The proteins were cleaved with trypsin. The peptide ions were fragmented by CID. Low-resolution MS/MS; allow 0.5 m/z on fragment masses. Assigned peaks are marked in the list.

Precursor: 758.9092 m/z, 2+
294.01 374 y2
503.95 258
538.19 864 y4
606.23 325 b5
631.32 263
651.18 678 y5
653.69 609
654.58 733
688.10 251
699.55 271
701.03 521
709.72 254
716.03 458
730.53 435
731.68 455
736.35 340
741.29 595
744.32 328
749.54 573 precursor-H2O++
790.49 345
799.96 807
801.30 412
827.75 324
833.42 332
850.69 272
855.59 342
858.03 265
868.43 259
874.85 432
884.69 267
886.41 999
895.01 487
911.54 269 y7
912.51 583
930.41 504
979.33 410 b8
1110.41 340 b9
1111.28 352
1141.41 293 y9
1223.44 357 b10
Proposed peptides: {"LDFTEFLLMIFK": "90%", "LDFTEFILMIFK": "10%"}
Modifications: none
Monoisotopic mass: 1515.8047 Da
Matched intensity: 26%
Cleavages seen: 6 of 11
Neutral mass: 1515.804 Da
Stretches of unproven order: L1-F3, T4-E5, F6-L7, F11-K12